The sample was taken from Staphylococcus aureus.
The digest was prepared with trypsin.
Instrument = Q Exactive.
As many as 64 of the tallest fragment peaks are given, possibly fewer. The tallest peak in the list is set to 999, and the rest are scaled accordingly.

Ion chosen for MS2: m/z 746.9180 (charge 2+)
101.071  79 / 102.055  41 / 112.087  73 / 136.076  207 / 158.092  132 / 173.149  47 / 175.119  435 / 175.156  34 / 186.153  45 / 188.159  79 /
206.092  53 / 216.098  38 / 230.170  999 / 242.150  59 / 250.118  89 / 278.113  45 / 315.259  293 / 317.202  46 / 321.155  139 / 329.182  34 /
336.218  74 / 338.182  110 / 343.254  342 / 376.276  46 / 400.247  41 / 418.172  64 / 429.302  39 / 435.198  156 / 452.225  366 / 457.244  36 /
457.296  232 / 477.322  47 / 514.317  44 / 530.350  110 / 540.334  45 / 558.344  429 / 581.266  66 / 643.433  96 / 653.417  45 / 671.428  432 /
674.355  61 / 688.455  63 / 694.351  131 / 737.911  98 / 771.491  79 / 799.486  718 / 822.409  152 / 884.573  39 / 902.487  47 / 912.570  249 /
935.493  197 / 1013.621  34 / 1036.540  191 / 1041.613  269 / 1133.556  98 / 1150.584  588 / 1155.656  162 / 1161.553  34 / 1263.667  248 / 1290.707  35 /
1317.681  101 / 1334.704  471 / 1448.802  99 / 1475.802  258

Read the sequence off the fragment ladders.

The precursor at m/z 746.9180, charge 2+, has a neutral mass of 1491.821 Da.

The y ions, taken from the C-terminus, build up from water plus a proton (19.018):
y1 175.119: +156.101 = R
y2 338.182: +163.063 = Y
y3 452.225: +114.043 = N
y4 581.266: +129.041 = E
y5 694.351: +113.085 = L/I
y6 822.409: +128.058 = Q
y7 935.493: +113.084 = L/I
y8 1036.540: +101.047 = T
y9 1150.584: +114.044 = N
From the final y ion to the whole peptide (MH+): 342.24 = L/I with the terminal +229.16

Reading from the N-terminal end, the b series starts at a proton (1.007):
b1 343.254: +342.247 = L/I with the terminal +229.16
b2 457.296: +114.042 = N
b3 558.344: +101.048 = T
b4 671.428: +113.084 = L/I
b5 799.486: +128.058 = Q
b6 912.570: +113.084 = L/I
b7 1041.613: +129.043 = E
b8 1155.656: +114.043 = N
Subtracting water and the last b ion from MH+: 319.16 = a gap that fits R + Y (order open)

The matched peptide is (+229.16)-LNTLQLENYR, calculated mass 1491.825 Da. The masses do not tell L from I, so that choice is not read from the ladders.

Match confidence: very high, 99%
Peak identities: immonium Q (101.071); immonium E (102.055); immonium R-NH3 (112.087); immonium Y (136.076); y1-NH3 (158.092); y1 (175.119); internal-NT (216.098); intact tag (230.170); internal-LQ (242.150); internal-NY-CO (250.118); internal-NY (278.113); a1 (315.259); y2-NH3 (321.155); internal-NTL (329.182); y2 (338.182); b1 (343.254); a2 (429.302); y3-NH3 (435.198); y3 (452.225); b2 (457.296); a3 (530.350); b3-H2O (540.334); b3 (558.344); y4 (581.266); a4 (643.433); b4-H2O (653.417); b4 (671.428); y5 (694.351); p-H2O^2+ (737.911); a5 (771.491); b5 (799.486); y6 (822.409); a6 (884.573); b6 (912.570); y7 (935.493); a7 (1013.621); y8 (1036.540); b7 (1041.613); y9-NH3 (1133.556); y9 (1150.584); b8 (1155.656)